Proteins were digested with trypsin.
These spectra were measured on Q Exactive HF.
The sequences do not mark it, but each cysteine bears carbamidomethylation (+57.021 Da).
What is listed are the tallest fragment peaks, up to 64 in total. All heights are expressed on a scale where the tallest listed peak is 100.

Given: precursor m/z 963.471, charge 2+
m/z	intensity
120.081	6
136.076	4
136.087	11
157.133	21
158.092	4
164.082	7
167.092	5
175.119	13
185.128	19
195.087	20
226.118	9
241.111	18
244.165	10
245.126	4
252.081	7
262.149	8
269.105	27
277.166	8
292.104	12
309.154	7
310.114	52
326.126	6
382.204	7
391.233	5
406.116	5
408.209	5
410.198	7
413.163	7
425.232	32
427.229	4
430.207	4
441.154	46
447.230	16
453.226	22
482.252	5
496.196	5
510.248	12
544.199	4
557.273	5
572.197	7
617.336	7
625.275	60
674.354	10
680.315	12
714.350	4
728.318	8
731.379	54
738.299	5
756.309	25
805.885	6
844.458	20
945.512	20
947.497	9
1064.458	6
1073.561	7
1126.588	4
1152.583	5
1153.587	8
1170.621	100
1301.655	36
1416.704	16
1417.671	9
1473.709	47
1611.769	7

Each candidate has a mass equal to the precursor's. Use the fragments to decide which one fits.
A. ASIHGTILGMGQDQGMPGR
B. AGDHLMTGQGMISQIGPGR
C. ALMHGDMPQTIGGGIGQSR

C, i.e. ALMHGDMPQTIGGGIGQSR.

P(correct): 99%
Ions assigned:
mz,ion
175.12,y1+
262.15,y2+
447.23,y4+
617.34,y6+
674.35,y7+
731.38,y8+
844.46,y9+
945.51,y10+
1073.56,y11+
1170.62,y12+
1301.66,y13+
1416.70,y14+
1473.71,y15+
805.89,y16++
185.13,b2+
453.23,b4+
510.25,b5+
625.28,b6+
756.31,b7+
158.09,y1-NH3+
245.13,y2-NH3+
430.21,y4-NH3+
714.35,y8-NH3+
1153.59,y12-NH3+
738.30,b7-H2O+
1064.46,b10-H2O+
157.13,a2+
425.23,a4+
482.25,a5+
728.32,a7+
167.09,int(HG-CO)
195.09,int(HG)
226.12,int(PQ)
241.11,int(MH-CO)
269.11,int(MH)
310.11,int(HGD)
326.13,int(MHG)
441.15,int(MHGD)